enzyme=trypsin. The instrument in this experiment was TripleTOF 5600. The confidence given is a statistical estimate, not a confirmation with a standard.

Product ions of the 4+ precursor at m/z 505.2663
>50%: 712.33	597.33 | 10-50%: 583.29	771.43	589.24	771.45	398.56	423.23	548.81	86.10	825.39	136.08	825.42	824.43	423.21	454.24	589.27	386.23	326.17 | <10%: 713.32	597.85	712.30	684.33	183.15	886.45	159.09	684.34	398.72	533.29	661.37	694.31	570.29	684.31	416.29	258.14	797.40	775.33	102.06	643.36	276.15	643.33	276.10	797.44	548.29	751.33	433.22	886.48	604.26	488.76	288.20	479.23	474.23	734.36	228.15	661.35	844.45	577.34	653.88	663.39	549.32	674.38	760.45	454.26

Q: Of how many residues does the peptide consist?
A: 17 residues.

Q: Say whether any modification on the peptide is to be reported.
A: No, none.

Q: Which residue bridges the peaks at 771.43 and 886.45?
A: The observed gap, 115.02, agrees with the residue mass of aspartate (D), 115.03.

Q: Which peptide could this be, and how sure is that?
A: RAPEEELPPLDPEEIRK
Estimated confidence: 99%

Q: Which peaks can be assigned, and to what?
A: {"y3": 416.29, "y5": 674.38, "y6": 771.43, "y6^2": 386.23, "y7": 886.45, "y9^2": 548.81, "y10^2": 597.33, "y10^3": 398.56, "y11^2": 653.88, "b2": 228.15, "b4": 454.24, "b5": 583.29, "b6": 712.33, "b7": 825.42, "b6-H2O": 694.31, "PPLD internal": 423.23, "imm(L/I)": 86.10, "imm(E)": 102.06}

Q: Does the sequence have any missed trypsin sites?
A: 2, after R1 and R16.

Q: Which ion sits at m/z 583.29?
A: Peak m/z 583.29 -> b5: the first 5 residues (RAPEE), charge 1+.